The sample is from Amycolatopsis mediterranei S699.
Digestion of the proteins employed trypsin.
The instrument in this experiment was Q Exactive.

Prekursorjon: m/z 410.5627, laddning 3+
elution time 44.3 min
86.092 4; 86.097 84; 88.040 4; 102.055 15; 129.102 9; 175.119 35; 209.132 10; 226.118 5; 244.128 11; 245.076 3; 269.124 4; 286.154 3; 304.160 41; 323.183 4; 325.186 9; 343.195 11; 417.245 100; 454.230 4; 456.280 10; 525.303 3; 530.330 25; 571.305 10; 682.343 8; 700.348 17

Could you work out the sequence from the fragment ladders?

A neutral mass of 1228.666 Da follows from the precursor at m/z 410.5627 with charge 3+.

y series, C-terminal residue first, counted from water plus a proton (19.018):
y1 175.119: +156.101 = R
y2 304.160: +129.041 = E
y3 417.245: +113.085 = L/I
y4 530.330: +113.085 = L/I
From the final y ion to the whole peptide (MH+): 699.34 = residues left unassigned

b-ion series, N-terminus onward, starting at 1.007 (a proton):
b2 244.128: +243.121 = maybe D + K, or G + W, or R + S; order not shown
b3 343.195: +99.067 = V
b4 456.280: +113.085 = L/I
b5 571.305: +115.025 = D
b6 700.348: +129.043 = E

Combined: <gap 243.121>VLDELLER. These steps give only the mass of each gap. L stands for leucine or isoleucine, which have the same mass.

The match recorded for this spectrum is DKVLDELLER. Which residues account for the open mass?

- DK: calculated 243.122, observed 243.121
Total: 1228.666 Da calculated, 1228.666 Da from the precursor.

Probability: 99%
Peak identities: y3 at 417.245, imm L/I at 86.097, y2 at 304.160, y1 at 175.119, y4 at 530.330, b6 at 700.348, imm E at 102.055, b2 at 244.128, b3 at 343.195, b4 at 456.280, b5 at 571.305, b3-18 at 325.186, b6-18 at 682.343, b2-18 at 226.118, a1 at 88.040, internal DE at 245.076, b5^2 at 286.154